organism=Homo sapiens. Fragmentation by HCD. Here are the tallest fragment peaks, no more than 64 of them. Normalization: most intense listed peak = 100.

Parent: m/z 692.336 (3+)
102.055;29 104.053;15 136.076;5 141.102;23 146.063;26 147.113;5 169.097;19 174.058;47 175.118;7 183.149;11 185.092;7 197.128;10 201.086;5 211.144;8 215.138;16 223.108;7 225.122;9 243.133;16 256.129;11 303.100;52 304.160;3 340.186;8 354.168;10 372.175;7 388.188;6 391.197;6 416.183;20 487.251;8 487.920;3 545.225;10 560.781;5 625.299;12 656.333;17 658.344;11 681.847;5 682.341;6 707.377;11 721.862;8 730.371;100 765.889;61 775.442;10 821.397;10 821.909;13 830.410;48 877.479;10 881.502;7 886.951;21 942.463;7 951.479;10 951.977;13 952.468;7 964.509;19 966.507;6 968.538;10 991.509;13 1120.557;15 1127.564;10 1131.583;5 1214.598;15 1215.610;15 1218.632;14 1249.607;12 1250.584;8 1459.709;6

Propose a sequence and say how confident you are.
(ac)-MELEAPLEESESQKKER, probability 99%

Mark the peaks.
mz,ion
730.371,y12^2
765.889,y13^2
303.100,b2
830.410,y14^2
174.058,b1
102.055,immonium E
146.063,a1
886.951,y15^2
416.183,b3
243.133,internal EL
215.138,internal EL-CO
104.053,immonium M
1120.557,y9
991.509,y8
951.977,y16^2 iso1
1249.607,y10
625.299,y10^2
183.149,internal PL-CO
775.442,y6
354.168,internal ELE-H2O
821.397,y14-H2O^2
951.479,y16^2
545.225,b4
225.122,internal EL-H2O
340.186,internal PLE
211.144,internal PL
487.251,y8-H2O^2
721.862,y12-NH3^2
372.175,internal ELE
942.463,y16-H2O^2
175.118,y1
388.188,a3
201.086,internal EA
681.847,y11^2
560.781,y9^2
304.160,y2
Looks chimeric with: APSYSGLSMVSGVK (2+), giving y1 147.113, b2 169.097, b3 256.129, y7 707.377, y9 877.479, y10 964.509, y12 1214.598